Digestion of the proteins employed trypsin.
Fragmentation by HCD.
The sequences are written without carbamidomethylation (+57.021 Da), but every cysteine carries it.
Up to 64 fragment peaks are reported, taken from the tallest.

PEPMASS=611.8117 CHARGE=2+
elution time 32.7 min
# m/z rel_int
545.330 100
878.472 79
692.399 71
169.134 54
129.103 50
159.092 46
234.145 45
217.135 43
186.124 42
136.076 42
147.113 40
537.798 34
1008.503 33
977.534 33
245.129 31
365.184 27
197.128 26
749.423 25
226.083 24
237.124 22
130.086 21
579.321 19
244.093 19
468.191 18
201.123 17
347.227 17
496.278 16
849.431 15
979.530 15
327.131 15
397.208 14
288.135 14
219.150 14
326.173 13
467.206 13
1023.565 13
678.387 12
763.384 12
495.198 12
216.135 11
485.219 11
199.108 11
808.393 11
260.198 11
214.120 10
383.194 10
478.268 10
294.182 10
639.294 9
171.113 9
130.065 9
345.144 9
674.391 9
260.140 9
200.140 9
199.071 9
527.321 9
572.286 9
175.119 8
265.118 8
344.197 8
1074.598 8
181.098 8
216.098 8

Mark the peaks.
147.11 (y1 +K), 234.15 (y2 +S), 347.23 (y3 +L), 545.33 (y5 +PT), 692.40 (y6 +F), 878.47 (y7 +W), 979.53 (y8 +T), 244.09 (b2 +EN), 345.14 (b3 +T), 129.10 (y1-H2O), 130.09 (y1-NH3), 216.14 (y2-H2O), 527.32 (y5-H2O), 674.39 (y6-H2O), 226.08 (b2-H2O), 327.13 (b3-H2O), 216.10 (a2), 159.09 (imm W)

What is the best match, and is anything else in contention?
* ENTWFPTLSK - very high